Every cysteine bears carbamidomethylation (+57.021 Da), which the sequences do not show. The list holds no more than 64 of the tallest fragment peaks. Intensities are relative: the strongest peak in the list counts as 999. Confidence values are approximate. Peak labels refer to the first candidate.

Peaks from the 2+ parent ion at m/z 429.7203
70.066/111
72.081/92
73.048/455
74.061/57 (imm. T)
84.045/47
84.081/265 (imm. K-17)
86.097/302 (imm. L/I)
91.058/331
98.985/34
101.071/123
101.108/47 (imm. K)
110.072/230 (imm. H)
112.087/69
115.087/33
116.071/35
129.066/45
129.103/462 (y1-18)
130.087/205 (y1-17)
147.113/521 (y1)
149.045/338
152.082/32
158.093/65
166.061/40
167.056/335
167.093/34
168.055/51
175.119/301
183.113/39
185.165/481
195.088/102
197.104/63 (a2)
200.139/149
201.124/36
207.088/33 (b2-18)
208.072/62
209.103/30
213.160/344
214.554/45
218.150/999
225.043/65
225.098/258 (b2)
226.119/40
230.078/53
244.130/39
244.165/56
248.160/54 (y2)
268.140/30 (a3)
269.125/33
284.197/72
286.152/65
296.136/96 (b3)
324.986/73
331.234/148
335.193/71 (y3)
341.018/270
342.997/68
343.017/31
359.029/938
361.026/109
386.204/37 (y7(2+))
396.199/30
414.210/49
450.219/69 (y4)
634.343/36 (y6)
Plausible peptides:
#1 SHALN(+0.98)STK (prob. 0.99)
Chemical formula: C35H59N11O14 | Precursor mass error: +2.0 ppm | From protein: Large ribosomal subunit protein bL28 (rpmB, P66152) | Observed mass: 857.426 Da

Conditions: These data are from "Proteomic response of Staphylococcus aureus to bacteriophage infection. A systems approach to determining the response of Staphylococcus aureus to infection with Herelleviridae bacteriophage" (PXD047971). Species: Staphylococcus aureus. The sample: strain: SA191REV (sequence type 239); material: cells; medium: LB. The protein sample was treated with trypsin for digestion. The mass spectrometer used for acquisition was Q Exactive HF.